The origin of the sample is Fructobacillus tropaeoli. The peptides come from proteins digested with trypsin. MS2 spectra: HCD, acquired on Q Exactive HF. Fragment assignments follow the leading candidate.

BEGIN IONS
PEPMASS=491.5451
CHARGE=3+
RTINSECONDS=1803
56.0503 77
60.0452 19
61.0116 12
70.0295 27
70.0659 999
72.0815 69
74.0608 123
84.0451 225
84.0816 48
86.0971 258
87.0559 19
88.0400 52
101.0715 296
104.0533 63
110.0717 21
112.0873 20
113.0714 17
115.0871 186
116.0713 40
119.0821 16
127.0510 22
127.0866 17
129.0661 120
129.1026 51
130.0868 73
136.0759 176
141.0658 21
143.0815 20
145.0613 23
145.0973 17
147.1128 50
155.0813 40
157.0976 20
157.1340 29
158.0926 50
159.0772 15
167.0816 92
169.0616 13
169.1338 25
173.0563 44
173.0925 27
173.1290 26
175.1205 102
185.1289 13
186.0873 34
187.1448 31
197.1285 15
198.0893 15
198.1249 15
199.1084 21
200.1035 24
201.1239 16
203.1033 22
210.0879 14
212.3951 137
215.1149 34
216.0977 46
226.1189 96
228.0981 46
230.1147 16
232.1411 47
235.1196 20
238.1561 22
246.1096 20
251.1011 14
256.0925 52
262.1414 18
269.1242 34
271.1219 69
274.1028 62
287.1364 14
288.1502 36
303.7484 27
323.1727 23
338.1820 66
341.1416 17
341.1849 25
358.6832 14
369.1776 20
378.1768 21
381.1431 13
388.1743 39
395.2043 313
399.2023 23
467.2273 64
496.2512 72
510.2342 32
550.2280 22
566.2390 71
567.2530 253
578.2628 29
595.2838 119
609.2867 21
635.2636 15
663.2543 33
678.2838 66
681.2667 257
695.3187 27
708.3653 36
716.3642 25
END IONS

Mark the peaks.
175.1205 = y1 | 232.1411 = y2 | 395.2043 = y3 | 510.2342 = y4 | 567.2530 = y5 | 695.3187 = y6 | 288.1502 = b2 | 566.2390 = b4 | 681.2667 = b5 | 341.1416 = b5^2+ | 158.0926 = y1-NH3 | 215.1149 = y2-NH3 | 378.1768 = y3-NH3 | 550.2280 = y5-NH3 | 678.2838 = y6-NH3 | 388.1743 = y7-NH3^2+ | 271.1219 = b2-NH3 | 663.2543 = b5-H2O | 381.1431 = b6-NH3^2+ | 145.0613 = int(GD-CO) | 173.0563 = int(GD) | 186.0873 = int(QG) | 198.1249 = int(PQ-CO) | 226.1189 = int(PQ) | 70.0659 = immonium P | 84.0451 = immonium Q-NH3 | 88.0400 = immonium D | 101.0715 = immonium Q | 104.0533 = immonium M | 112.0873 = immonium R-NH3 | 136.0759 = immonium Y

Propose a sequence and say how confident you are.
MRYDDPQGDYGR (0.99)

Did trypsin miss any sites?
After R2; 1 in total.

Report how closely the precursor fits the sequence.
The calculated m/z comes out at 491.5456, for an error of -1.1 ppm.

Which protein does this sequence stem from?
LytR-Cps2A-Psr (LCP) family (Peptidoglyca n teichoic acid transferase) (Cps2a) (FTRO_0041500, A0A3F3H9F5), residues 247 to 258.